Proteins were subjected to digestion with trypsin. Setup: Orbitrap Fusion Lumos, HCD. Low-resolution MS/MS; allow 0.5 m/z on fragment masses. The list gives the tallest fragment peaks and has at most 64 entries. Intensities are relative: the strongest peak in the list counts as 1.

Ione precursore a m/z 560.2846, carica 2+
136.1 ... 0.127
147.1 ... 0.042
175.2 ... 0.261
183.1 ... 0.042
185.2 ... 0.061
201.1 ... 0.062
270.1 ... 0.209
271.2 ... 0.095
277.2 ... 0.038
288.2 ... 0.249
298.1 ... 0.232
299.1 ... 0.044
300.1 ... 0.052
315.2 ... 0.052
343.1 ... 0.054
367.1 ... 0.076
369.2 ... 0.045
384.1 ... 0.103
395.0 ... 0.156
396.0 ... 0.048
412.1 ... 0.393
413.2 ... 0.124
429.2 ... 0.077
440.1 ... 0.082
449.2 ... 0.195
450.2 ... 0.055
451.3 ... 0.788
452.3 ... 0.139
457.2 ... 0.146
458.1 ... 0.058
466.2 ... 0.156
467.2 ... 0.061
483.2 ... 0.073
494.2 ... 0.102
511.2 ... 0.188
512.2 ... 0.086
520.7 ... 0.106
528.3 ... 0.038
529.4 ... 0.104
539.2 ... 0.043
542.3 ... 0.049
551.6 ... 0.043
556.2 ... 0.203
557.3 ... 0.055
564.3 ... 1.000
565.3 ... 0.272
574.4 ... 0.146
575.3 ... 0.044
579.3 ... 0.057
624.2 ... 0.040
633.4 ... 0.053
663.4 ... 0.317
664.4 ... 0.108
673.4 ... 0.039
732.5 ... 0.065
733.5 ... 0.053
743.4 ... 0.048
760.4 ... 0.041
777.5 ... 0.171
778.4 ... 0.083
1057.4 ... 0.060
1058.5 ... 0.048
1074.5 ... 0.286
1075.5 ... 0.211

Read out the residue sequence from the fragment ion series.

Precursor m/z 560.2846 at 2+ works out to 1118.555 Da neutral mass.

The y series is read from the C-terminus and starts from water plus a proton (19.018):
y1 175.2: +156.2 = R
y2 288.2: +113.0 = L/I
y3 451.3: +163.1 = Y
y4 564.3: +113.0 = L/I
y5 663.4: +99.1 = V
y6 777.5: +114.1 = N
MH+ exceeds the last y ion by 342.1, corresponding to perhaps C(+125.05) + N, or R + W (order unknown)

b ladder, read from the N-terminal end, beginning with a proton (1.007):
b2 343.1: +342.1 = perhaps C(+125.05) + N, or R + W (order unknown)
b3 457.2: +114.1 = N
b4 556.2: +99.0 = V

Sequence with mass gaps: (342.1 Da)NVLYLR. L stands for leucine or isoleucine, which have the same mass.

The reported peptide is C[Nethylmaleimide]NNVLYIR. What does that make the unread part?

342.1 Da is C[Nethylmaleimide]N, whose residues add up to 342.100.
The peptide's calculated mass is 1118.554 Da.

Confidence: 99%
Fragment annotation: 136.1 (imm(Y)); 175.2 (y1); 201.1 (a1); 288.2 (y2); 315.2 (a2); 343.1 (b2); 429.2 (a3); 440.1 (b3-NH3); 451.3 (y3); 452.3 (y3 M+1); 457.2 (b3); 458.1 (b3 M+1); 528.3 (a4); 539.2 (b4-NH3); 556.2 (b4); 557.3 (b4 M+1); 564.3 (y4); 565.3 (y4 M+1); 663.4 (y5); 664.4 (y5 M+1); 760.4 (y6-NH3); 777.5 (y6); 778.4 (y6 M+1)